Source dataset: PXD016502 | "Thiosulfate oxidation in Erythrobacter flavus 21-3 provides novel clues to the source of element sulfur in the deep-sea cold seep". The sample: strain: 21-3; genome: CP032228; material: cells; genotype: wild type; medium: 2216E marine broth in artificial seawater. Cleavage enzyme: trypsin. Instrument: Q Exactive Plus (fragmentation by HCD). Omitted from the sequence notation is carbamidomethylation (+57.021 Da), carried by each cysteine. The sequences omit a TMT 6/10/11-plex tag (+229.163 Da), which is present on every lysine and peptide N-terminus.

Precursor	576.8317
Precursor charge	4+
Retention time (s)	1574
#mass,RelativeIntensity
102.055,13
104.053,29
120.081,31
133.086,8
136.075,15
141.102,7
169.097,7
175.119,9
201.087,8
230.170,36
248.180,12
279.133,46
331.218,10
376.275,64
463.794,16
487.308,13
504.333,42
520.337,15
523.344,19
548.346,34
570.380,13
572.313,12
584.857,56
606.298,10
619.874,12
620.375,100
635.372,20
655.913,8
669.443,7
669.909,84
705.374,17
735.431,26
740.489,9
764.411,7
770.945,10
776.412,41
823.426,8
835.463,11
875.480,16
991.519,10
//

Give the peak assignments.
376.28 = y(1) | 504.33 = y(2) | 635.37 = y(3) | 764.41 = y(4) | 463.79 = b(4)++ | 520.34 = b(5)++ | 584.86 = b(6)++ | 620.38 = b(7)++ | 669.91 = b(8)++ | 735.43 = b(9)++ | 770.95 = b(10)++ | 487.31 = y(2)-NH3 | 201.09 = int. EA | 102.06 = Imm-E | 104.05 = Imm-M | 230.17 = cleaved tag

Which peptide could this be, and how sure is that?
KPNQIEAVMAEMQK (confidence 0.99)

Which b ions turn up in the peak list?
b4, b5, b6, b7, b8, b9 and b10.

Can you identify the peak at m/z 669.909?
That peak, m/z 669.909, is b(8)++: the first 8 residues (KPNQIEAV), charge 2+.

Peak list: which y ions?
y1, y2, y3 and y4.

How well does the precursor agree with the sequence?
Theory gives m/z 576.8310; the error is then +1.2 ppm.